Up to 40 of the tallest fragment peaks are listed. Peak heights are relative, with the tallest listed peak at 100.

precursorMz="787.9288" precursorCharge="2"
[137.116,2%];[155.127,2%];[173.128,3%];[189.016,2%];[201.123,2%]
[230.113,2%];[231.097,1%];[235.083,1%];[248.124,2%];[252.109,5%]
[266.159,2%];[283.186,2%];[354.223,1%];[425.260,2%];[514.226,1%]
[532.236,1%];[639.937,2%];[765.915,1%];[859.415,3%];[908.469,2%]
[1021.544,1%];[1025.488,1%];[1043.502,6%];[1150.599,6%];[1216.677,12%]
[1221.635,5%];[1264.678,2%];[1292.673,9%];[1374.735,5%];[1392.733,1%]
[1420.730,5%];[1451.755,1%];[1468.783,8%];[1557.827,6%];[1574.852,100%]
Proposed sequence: TVSPDR[Label:13C(6)15N(4)]LELEAAQK[Label:13C(6)15N(2)] (confidence 99%)
Elemental formula: C54[13C]12H113N13[15N]6O24 | Monoisotopic mass: 1573.8431 Da | Precursor error: -0.0 ppm | Intensity explained: 73% | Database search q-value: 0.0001 | Protein's organism: Homo sapiens | Observed mass: 1573.843 Da | Order taken from the database: T1-V2, S3-E8, L9-E10
Labelled peaks:
[137.116,2%] <y1-H2O>;[155.127,2%] <y1>;[173.128,3%] <a2>;[189.016,2%] <unknown>;[201.123,2%] <b2>
[230.113,2%] <unknown>;[231.097,1%] <unknown>;[235.083,1%] <unknown>;[248.124,2%] <unknown>;[252.109,5%] <unknown>
[266.159,2%] <y2-NH3>;[283.186,2%] <y2>;[354.223,1%] <y3>;[425.260,2%] <y4>;[514.226,1%] <unknown>
[532.236,1%] <unknown>;[639.937,2%] <unknown>;[765.915,1%] <unknown>;[859.415,3%] <unknown>;[908.469,2%] <b8>
[1021.544,1%] <unknown>;[1025.488,1%] <unknown>;[1043.502,6%] <unknown>;[1150.599,6%] <b10>;[1216.677,12%] <unknown>
[1221.635,5%] <b11>;[1264.678,2%] <a12>;[1292.673,9%] <b12>;[1374.735,5%] <y12>;[1392.733,1%] <a13>
[1420.730,5%] <b13>;[1451.755,1%] <unknown>;[1468.783,8%] <unknown>;[1557.827,6%] <unknown>;[1574.852,100%] <p>

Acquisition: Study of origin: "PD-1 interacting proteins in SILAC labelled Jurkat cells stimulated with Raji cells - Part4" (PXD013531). The specimen is from Homo sapiens. The sample: strain: Jurkat T cells with heavy-labelled Raji B cells; material: PD-1-OST affinity-purified complexes from cell lysate; extract: Strep-Tactin affinity purification. The protease used was trypsin. The spectra were recorded on Orbitrap Fusion Lumos. Peaks come from MaxQuant's processed lists, in which most multiply charged fragments are given as 1+.